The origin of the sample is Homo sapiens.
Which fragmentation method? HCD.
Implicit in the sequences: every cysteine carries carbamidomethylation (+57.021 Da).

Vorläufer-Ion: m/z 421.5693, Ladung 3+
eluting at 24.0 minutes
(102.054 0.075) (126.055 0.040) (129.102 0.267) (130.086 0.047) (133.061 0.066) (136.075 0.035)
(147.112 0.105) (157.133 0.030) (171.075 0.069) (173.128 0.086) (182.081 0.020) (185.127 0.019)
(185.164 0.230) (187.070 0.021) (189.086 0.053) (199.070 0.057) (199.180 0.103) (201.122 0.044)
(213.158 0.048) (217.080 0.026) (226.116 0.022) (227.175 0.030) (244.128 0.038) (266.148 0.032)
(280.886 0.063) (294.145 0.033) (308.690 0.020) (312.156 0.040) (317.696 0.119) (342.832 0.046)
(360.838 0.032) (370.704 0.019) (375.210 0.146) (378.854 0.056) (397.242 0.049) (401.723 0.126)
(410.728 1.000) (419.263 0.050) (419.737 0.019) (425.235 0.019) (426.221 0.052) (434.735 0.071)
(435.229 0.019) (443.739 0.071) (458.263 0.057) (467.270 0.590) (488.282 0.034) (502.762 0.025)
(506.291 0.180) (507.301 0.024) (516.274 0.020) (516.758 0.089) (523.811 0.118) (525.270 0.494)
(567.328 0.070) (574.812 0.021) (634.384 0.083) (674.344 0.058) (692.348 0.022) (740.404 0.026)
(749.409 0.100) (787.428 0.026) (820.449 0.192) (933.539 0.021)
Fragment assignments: 147.112 = y1 +K | 419.263 = y4 +GSK | 506.291 = y5 +S | 634.384 = y6 +K | 317.696 = y6^2 | 749.409 = y7 +D | 375.210 = y7^2 | 820.449 = y8 +A | 410.728 = y8^2 | 933.539 = y9 +I | 467.270 = y9^2 | 523.811 = y10^2 +L | 567.328 = y11^2 +S | 217.080 = b2 +ES | 129.102 = y1-18 | 130.086 = y1-17 | 488.282 = y5-18 | 308.690 = y6-18^2 | 401.723 = y8-18^2 | 458.263 = y9-18^2 | 199.070 = b2-18 | 312.156 = b3-18 | 425.235 = b4-18 | 102.054 = a1 | 189.086 = a2 | 157.133 = IA-28 internal | 173.128 = SL-28 internal | 185.127 = IA internal | 187.070 = AD internal | 199.180 = LI-28 internal | 201.122 = SL internal | 227.175 = LI internal | 244.128 = DK internal
Peptide call: ESLIADKSGSKK
Estimated confidence: near certain, 99%
Molecular formula: C53H95N15O20; Explained intensity: 68%; Bond coverage: 9 of 11; Measured neutral mass: 1261.686 Da